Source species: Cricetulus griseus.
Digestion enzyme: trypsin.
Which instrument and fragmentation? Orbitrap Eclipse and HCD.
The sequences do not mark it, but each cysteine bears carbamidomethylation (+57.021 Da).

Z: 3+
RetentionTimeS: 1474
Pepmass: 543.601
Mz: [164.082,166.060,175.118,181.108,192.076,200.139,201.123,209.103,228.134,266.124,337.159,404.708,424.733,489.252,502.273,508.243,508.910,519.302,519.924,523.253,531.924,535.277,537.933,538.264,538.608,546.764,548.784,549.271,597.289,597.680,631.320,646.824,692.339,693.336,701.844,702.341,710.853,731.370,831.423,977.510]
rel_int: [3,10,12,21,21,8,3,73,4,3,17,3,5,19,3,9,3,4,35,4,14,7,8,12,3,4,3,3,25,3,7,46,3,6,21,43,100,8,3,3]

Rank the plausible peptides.
* AHQVTDESLESTRR (very strong, 99%)

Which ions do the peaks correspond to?
  175.12 y1
  519.30 y4
  424.73 y7(2+)
  489.25 y8(2+)
  546.76 y9(2+)
  597.29 y10(2+)
  646.82 y11(2+)
  710.85 y12(2+)
  519.92 y13(3+)
  209.10 b2
  337.16 b3
  502.27 y4-NH3
  631.32 y5-NH3
  831.42 y7-NH3
  701.84 y12-H2O(2+)
  702.34 y12-NH3(2+)
  181.11 a2
  537.93 parent-NH3(3+)
  200.14 internal QV-CO
  201.12 internal VT
  228.13 internal QV
  266.12 internal HQ
  538.26 parent-NH3(3+) iso1